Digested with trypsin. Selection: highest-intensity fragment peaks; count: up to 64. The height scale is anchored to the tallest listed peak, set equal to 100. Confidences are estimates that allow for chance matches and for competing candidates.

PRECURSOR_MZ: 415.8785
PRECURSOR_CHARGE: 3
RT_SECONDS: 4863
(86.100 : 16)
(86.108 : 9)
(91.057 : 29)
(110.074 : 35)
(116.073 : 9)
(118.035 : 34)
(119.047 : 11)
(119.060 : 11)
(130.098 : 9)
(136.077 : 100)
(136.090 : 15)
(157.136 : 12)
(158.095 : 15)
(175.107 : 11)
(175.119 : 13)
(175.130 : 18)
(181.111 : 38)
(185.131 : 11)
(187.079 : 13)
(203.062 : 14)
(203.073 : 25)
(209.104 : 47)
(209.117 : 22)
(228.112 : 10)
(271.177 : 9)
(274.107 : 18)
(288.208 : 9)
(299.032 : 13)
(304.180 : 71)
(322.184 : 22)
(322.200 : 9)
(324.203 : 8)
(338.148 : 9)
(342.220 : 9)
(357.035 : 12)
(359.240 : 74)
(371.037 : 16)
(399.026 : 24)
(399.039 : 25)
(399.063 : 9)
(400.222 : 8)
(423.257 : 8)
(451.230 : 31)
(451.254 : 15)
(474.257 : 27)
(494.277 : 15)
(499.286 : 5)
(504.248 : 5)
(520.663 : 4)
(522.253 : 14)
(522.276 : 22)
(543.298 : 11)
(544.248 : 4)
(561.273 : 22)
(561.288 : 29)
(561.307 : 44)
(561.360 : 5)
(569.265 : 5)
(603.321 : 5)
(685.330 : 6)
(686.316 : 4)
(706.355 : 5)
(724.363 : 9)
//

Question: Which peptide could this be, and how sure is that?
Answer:
* HALEAYSDALR (prob. 99%)

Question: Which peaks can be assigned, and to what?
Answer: 175.119 y1+, 288.208 y2+, 359.240 y3+, 561.307 y5+, 724.363 y6+, 209.104 b2+, 322.184 b3+, 451.230 b4+, 522.276 b5+, 685.330 b6+, 158.095 y1-NH3+, 271.177 y2-NH3+, 136.090 y2-NH3++, 342.220 y3-NH3+, 543.298 y5-H2O+, 706.355 y6-H2O+, 304.180 b3-H2O+, 504.248 b5-H2O+, 181.111 a2+, 110.074 imm(H), 136.077 imm(Y)

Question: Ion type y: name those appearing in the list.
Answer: y1, y2, y3, y5 and y6.

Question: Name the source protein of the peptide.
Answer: Probable short-chain type dehydrogenase/reductase VdlC (vdlC, O05730, Helicobacter pylori), residues 158 to 168.

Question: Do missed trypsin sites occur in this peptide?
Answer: None present.